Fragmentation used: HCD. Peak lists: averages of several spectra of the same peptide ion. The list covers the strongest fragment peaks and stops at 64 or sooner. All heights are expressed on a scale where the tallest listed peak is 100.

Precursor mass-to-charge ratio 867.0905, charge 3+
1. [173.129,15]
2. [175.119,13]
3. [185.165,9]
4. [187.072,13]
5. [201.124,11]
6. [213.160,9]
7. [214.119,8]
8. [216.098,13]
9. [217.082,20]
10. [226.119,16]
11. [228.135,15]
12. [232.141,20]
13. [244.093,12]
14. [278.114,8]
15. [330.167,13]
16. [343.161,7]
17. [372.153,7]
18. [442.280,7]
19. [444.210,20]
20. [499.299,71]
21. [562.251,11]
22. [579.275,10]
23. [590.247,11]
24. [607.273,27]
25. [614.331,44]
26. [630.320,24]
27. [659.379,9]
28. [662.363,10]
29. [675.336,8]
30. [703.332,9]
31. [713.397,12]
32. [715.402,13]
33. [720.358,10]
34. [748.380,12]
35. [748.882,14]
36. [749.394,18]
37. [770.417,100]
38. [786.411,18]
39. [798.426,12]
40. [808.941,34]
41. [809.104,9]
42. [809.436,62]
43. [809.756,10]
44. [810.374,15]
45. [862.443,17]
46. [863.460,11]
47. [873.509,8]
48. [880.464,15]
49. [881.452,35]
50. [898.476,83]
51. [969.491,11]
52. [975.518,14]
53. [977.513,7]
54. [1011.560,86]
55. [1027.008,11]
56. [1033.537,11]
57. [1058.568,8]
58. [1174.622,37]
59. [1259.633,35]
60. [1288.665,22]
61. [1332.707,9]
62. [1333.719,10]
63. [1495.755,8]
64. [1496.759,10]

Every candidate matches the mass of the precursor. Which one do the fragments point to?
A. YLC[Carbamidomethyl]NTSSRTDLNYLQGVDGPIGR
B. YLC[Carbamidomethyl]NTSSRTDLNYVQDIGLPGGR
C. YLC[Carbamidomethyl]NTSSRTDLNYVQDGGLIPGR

A, YLC[Carbamidomethyl]NTSSRTDLNYLQGVDGPIGR.

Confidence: 99%
Fragment annotation: 175.119 -> y1 | 216.098 -> internal-NT | 217.082 -> internal-TD | 228.135 -> internal-LN | 232.141 -> y2 | 278.114 -> internal-NY | 330.167 -> internal-TDL | 343.161 -> internal-DLN | 442.280 -> y4 | 444.210 -> internal-TDLN | 499.299 -> y5 | 614.331 -> y6 | 713.397 -> y7 | 770.417 -> y8 | 880.464 -> y9-H2O | 881.452 -> y9-NH3 | 898.476 -> y9 | 1011.560 -> y10 | 1174.622 -> y11 | 1288.665 -> y12